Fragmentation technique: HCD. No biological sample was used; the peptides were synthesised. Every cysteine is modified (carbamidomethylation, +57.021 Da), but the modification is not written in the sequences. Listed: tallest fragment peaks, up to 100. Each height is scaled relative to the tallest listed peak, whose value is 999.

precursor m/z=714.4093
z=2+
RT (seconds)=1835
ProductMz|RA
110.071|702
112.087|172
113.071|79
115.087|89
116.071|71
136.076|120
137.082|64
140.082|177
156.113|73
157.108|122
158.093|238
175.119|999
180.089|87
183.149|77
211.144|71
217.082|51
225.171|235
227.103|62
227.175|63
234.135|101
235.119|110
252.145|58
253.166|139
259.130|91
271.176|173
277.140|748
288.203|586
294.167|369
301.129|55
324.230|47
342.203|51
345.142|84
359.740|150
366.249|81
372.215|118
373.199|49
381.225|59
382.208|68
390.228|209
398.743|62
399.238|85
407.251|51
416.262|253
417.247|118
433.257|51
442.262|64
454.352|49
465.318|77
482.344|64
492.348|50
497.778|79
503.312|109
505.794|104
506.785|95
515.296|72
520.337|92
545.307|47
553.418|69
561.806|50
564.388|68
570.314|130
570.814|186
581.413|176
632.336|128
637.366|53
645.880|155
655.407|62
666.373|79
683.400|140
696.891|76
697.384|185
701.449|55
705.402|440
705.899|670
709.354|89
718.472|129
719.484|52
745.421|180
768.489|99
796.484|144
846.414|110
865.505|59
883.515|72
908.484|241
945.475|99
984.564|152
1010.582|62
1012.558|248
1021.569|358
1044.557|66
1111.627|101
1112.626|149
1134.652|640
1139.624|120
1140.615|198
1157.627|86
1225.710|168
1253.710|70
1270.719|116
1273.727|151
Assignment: HRILYLSEQLR, 99%
Calculated mass: 1426.8045 Da
Mass error: -0.3 ppm
Intensity explained: 70%
Stretches of unproven order: none
What each peak is: 110.071 [imm. H], 112.087 [imm. R-NH3], 136.076 [imm. Y], 157.108 [y1-H2O], 158.093 [y1-NH3], 175.119 [y1], 217.082 [SE internal], 227.175 [IL internal], 271.176 [y2-NH3], 277.140 [b2-NH3], 288.203 [y2], 294.167 [b2], 342.203 [b5²⁺], 345.142 [SEQ internal], 390.228 [b3-NH3], 398.743 [b6²⁺], 399.238 [y3-NH3], 407.251 [b3], 416.262 [y3], 433.257 [b7-H2O²⁺], 442.262 [b7²⁺], 497.778 [b8-H2O²⁺], 503.312 [b4-NH3], 506.785 [b8²⁺], 520.337 [b4], 545.307 [y4], 561.806 [b9-H2O²⁺], 570.814 [b9²⁺], 632.336 [y5], 637.366 [y10-NH3²⁺], 645.880 [y10²⁺], 655.407 [a5], 666.373 [b5-NH3], 683.400 [b5], 705.402 [prec-H2O²⁺], 705.899 [prec-NH3²⁺], 745.421 [y6], 768.489 [a6], 796.484 [b6], 865.505 [b7-H2O], 883.515 [b7], 908.484 [y7], 984.564 [a8], 1012.558 [b8], 1021.569 [y8], 1112.626 [a9], 1134.652 [y9], 1140.615 [b9], 1225.710 [a10], 1253.710 [b10], 1273.727 [y10-NH3]
Apparently also in the isolation window: RLLVVHYEELR, 2+, precursor 713.91. Ions: 417.247 [y3], 482.344 [b4], 581.413 [b5], 709.354 [y5], 718.472 [b6], 846.414 [y6], 945.475 [y7], 1010.582 [b8], 1139.624 [b9], 1157.627 [y9], 1270.719 [y10]